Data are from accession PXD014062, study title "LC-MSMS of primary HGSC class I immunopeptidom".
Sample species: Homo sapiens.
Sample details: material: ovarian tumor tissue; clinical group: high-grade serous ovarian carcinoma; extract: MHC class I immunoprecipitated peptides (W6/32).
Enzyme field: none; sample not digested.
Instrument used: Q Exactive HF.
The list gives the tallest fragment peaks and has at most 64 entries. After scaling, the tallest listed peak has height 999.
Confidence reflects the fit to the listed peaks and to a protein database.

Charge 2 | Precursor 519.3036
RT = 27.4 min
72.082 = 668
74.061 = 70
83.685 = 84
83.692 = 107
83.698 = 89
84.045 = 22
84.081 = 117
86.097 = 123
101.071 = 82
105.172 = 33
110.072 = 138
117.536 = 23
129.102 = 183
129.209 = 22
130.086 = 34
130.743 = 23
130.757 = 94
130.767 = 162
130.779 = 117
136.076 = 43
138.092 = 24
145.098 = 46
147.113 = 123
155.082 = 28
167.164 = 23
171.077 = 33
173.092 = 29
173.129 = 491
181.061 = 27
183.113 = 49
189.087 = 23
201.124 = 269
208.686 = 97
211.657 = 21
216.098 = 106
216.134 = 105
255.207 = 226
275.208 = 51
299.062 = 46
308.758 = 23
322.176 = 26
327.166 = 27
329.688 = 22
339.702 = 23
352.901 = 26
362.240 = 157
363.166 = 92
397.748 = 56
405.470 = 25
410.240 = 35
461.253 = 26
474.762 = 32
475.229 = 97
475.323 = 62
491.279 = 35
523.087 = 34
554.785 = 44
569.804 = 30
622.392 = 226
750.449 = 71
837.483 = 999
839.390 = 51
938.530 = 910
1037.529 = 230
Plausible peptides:
#1 VTSQFISKK (99%)
Modified residues: none
Chemical formula: C47H80N12O14
Error: +0.9 ppm
Taxon: Homo sapiens
Observed mass: 1036.593 Da
Stretches of unproven order: none
Annotation:
72.082 = 668 [imm. V]
74.061 = 70 [imm. T]
83.685 = 84 [?]
83.692 = 107 [?]
83.698 = 89 [?]
84.045 = 22 [imm. Q-NH3]
84.081 = 117 [imm. K-NH3]
86.097 = 123 [imm. L/I]
101.071 = 82 [imm. Q]
105.172 = 33 [?]
110.072 = 138 [?]
117.536 = 23 [?]
129.102 = 183 [y1-H2O]
129.209 = 22 [?]
130.086 = 34 [y1-NH3]
130.743 = 23 [?]
130.757 = 94 [?]
130.767 = 162 [?]
130.779 = 117 [?]
136.076 = 43 [?]
138.092 = 24 [?]
145.098 = 46 [?]
147.113 = 123 [y1]
155.082 = 28 [?]
167.164 = 23 [?]
171.077 = 33 [int(TS-H2O)]
173.092 = 29 [?]
173.129 = 491 [a2]
181.061 = 27 [?]
183.113 = 49 [b2-H2O]
189.087 = 23 [int(TS)]
201.124 = 269 [b2]
208.686 = 97 [?]
211.657 = 21 [?]
216.098 = 106 [int(SQ)]
216.134 = 105 [int(SK)]
255.207 = 226 [?]
275.208 = 51 [y2]
299.062 = 46 [?]
308.758 = 23 [?]
322.176 = 26 [?]
327.166 = 27 [?]
329.688 = 22 [?]
339.702 = 23 [?]
352.901 = 26 [?]
362.240 = 157 [y3]
363.166 = 92 [int(SQF)]
397.748 = 56 [?]
405.470 = 25 [?]
410.240 = 35 [y7-H2O^2]
461.253 = 26 [y8-NH3^2]
474.762 = 32 [?]
475.229 = 97 [?]
475.323 = 62 [y4]
491.279 = 35 [?]
523.087 = 34 [?]
554.785 = 44 [?]
569.804 = 30 [?]
622.392 = 226 [y5]
750.449 = 71 [y6]
837.483 = 999 [y7]
839.390 = 51 [?]
938.530 = 910 [y8]
1037.529 = 230 [?]